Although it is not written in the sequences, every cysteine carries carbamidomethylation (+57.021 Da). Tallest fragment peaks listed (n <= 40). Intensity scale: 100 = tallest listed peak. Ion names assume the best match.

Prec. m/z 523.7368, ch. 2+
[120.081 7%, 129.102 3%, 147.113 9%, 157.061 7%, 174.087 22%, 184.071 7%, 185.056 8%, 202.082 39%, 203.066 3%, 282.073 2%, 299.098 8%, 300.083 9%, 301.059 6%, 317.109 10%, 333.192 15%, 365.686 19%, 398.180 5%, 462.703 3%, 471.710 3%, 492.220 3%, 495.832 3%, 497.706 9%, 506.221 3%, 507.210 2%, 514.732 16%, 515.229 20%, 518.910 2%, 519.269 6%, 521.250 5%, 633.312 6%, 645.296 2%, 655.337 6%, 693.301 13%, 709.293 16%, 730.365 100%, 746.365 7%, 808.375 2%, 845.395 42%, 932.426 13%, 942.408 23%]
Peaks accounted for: 147.11 is y1, 333.19 is y2, 519.27 is y3, 633.31 is y4, 730.37 is y5, 365.69 is y5²⁺, 845.40 is y6, 932.43 is y7, 202.08 is b2, 317.11 is b3, 129.10 is y1-H2O, 184.07 is b2-H2O, 185.06 is b2-NH3, 299.10 is b3-H2O, 300.08 is b3-NH3, 174.09 is a2, 514.73 is parent-H2O²⁺, 515.23 is parent-NH3²⁺, 203.07 is int SD, 398.18 is int PNW
Putative IDs:
- NSDPNWWK, probability 99%
Mods: none
Precursor error: -2.6 ppm
Bond coverage: 7 of 7
From protein: Growth factor receptor-bound protein 2 (GRB2, P62993)
Neutral mass: 1045.459 Da
Order not fixed by the main ion series: none

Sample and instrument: The sample under study is from Homo sapiens. Ion dissociation was performed by HCD.